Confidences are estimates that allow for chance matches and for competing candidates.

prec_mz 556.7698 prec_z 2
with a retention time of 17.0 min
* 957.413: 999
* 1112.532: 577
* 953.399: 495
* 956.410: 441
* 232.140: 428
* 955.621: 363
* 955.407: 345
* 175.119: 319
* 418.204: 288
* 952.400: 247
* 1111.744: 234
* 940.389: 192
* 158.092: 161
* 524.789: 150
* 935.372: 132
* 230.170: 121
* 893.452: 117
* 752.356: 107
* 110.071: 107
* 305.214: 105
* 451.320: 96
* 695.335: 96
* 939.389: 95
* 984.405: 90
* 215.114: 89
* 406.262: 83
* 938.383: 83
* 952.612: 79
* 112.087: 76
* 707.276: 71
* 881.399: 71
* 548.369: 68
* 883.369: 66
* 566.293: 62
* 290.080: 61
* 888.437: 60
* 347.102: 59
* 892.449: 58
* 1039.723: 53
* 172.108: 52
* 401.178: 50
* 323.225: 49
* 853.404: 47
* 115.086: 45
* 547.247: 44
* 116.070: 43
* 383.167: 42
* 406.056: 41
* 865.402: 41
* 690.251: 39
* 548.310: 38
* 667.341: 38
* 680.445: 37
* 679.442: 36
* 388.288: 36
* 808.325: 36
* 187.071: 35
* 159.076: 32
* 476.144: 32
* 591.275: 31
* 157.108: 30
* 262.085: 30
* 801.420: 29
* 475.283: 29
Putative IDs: {"(tmtpro)-TC(cam)EGEGR": "near certain"}
Calculated mass: 1111.5253 Da
Precursor error: -0.2 ppm
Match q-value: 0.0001
From protein: S-adenosylmethionine sensor upstream of mTORC1 (Samtor, Q8BXK4)
Protein positions: 87-93
Taxon: Mus musculus
Measured neutral mass: 1111.525 Da
Stretches of unproven order: none
Peak labels: 112.087 is immonium R-NH3 | 157.108 is y1-H2O | 158.092 is y1-NH3 | 175.119 is y1 | 215.114 is y2-NH3 | 232.140 is y2 | 305.214 is whole tag | 347.102 is int(C(cam)EG) | 401.178 is y4-NH3 | 406.262 is b1 | 418.204 is y4 | 476.144 is int(C(cam)EGE) | 547.247 is y5 | 566.293 is b2 | 667.341 is a3 | 690.251 is y6-NH3 | 695.335 is b3 | 707.276 is y6 | 752.356 is b4 | 853.404 is a5 | 881.399 is b5 | 1112.532 is parent

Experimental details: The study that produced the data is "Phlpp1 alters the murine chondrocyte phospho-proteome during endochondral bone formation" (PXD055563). Source organism: Mus musculus. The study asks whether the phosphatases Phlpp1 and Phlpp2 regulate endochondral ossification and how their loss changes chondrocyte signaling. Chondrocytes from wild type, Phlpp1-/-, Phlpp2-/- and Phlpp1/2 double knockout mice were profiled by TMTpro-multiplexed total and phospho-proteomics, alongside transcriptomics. Proteins were cut into peptides with trypsin. MS/MS acquired on Orbitrap Fusion Lumos.